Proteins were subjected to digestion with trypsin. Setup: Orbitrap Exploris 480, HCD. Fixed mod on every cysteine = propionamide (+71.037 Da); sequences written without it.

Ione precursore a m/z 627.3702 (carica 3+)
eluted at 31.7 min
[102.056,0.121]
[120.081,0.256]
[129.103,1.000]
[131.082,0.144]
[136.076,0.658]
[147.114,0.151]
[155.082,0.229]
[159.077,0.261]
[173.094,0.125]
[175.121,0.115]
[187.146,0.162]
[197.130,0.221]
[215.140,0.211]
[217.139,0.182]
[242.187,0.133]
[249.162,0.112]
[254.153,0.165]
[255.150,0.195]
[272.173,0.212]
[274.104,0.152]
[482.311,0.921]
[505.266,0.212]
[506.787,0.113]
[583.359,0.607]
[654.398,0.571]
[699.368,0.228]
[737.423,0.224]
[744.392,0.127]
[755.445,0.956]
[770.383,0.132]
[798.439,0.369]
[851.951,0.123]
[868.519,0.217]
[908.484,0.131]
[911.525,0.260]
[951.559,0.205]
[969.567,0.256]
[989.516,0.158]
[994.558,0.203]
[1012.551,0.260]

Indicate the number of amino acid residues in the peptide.
Length: 17 residues.

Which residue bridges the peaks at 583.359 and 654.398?
The spacing of 71.039 matches alanine (A), whose residue mass is 71.037.

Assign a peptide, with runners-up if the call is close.
LKQDVDVLTLTATPIPR
ID confidence: 99%

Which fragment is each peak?
155.082  internal TA-H2O
173.094  internal TA
175.121  y1
187.146  internal LT-CO
197.130  internal LT-H2O
215.140  internal LT
242.187  b2
255.150  y2-NH3
272.173  y2
482.311  y4
506.787  b9 2+
583.359  y5
654.398  y6
699.368  b6
737.423  y7-H2O
755.445  y7
798.439  b7
868.519  y8
911.525  b8
951.559  y9-H2O
969.567  y9
994.558  b9-H2O

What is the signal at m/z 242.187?
The peak at m/z 242.187 comes from b2, that is, the first 2 residues (LK), charge 1+.

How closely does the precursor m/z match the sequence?
With a calculated m/z of 627.3666, the error comes to +5.8 ppm.

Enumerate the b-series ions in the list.
b2, b6, b7, b8 and b9.